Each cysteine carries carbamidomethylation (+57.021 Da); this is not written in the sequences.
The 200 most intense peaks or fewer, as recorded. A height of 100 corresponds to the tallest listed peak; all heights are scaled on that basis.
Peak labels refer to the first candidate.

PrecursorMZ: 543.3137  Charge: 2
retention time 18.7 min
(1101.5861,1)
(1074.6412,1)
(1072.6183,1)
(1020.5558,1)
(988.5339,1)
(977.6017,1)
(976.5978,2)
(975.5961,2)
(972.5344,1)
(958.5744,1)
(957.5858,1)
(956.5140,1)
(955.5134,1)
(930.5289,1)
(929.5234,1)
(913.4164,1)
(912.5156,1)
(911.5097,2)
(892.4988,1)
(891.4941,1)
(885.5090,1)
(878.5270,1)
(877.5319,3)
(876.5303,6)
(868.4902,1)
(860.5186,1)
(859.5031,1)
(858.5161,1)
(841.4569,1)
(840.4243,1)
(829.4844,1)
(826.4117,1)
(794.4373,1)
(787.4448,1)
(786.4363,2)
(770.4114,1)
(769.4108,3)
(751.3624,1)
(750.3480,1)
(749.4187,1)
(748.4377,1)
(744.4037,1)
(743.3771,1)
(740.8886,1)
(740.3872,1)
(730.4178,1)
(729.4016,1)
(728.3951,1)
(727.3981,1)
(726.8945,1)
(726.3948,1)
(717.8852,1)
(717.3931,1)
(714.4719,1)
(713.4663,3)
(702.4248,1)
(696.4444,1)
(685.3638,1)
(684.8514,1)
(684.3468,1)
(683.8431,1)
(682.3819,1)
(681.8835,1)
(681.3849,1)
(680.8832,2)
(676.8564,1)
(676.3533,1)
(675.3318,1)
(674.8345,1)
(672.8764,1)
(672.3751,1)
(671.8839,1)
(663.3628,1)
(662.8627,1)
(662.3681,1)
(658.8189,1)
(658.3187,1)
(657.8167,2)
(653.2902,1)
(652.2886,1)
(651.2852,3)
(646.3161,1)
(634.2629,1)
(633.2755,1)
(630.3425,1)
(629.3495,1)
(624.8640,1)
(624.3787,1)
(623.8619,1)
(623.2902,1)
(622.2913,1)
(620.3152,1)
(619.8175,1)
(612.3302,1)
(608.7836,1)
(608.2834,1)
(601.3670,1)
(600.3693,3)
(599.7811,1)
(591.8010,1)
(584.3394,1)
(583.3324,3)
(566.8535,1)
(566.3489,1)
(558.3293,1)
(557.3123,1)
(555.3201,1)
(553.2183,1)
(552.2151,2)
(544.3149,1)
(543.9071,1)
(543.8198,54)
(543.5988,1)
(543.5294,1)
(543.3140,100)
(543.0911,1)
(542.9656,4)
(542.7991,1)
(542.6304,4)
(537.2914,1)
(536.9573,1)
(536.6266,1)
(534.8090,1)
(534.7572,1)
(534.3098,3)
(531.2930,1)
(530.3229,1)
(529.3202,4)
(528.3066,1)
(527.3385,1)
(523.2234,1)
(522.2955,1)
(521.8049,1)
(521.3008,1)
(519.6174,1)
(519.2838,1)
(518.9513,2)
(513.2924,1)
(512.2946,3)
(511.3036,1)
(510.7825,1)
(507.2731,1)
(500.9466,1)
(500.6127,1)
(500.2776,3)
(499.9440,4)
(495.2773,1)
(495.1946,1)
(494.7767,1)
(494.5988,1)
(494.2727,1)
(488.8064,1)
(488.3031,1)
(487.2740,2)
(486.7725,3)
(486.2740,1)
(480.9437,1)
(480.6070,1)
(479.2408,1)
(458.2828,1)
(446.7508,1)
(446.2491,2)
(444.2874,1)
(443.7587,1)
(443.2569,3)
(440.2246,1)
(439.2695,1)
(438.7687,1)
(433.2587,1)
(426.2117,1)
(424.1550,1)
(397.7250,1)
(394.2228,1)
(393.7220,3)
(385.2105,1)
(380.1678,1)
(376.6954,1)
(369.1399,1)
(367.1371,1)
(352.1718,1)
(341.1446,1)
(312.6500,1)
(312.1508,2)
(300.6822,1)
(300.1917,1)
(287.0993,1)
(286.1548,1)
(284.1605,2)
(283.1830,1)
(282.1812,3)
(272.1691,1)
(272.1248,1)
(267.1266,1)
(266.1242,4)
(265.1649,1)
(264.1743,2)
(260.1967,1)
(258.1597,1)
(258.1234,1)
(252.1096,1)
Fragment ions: 529.32 y4, 265.16 y4^2, 300.68 y5^2 +A, 786.44 y6 +W, 393.72 y6^2, 885.51 y7 +V, 443.26 y7^2, 972.53 y8 +S, 486.77 y8^2, 300.19 b3 +LSV, 486.27 b4 +W, 557.31 b5 +A, 911.51 b8 +PTR, 512.29 y4-17, 583.33 y5-17, 769.41 y6-17, 385.21 y6-17^2, 955.51 y8-17, 282.18 b3-18, 534.31 precursor-18^2, 543.31 precursor^2, 283.18 b3-18 13C, 394.22 y6^2 13C, 443.76 y7^2 13C, 487.27 y8^2 13C, 530.32 y4 13C, 534.81 precursor-18^2 13C, 543.82 precursor^2 13C, 584.34 y5-17 13C, 770.41 y6-17 13C, 787.44 y6 13C, 912.52 b8 13C, 956.51 y8-17 13C
Matches:
* LSVWAPTRR [secure, 99%]
Mods: none; Chemical formula: C49H80N16O12; Cleavages seen: 6 of 8; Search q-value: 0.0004; Source protein: Propionyl-CoA carboxylase, alpha subunit (pccA, Q1DDA2); Residues: 390-398; Protein's organism: Myxococcus xanthus; Measured neutral mass: 1084.613 Da; Order not shown by the fragments: P6-R8

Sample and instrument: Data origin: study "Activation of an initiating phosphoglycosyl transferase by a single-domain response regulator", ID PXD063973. Sample origin: Myxococcus xanthus DK 1622. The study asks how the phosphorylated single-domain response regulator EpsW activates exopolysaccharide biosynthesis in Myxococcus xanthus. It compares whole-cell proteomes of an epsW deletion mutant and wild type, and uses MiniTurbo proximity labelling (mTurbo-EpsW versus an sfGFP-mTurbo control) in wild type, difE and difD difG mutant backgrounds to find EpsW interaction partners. Conditions of this sample: strain: DK1622 background; material: cells. Digestion of the proteins employed trypsin. MS2 spectra: HCD, acquired on Orbitrap Exploris 480.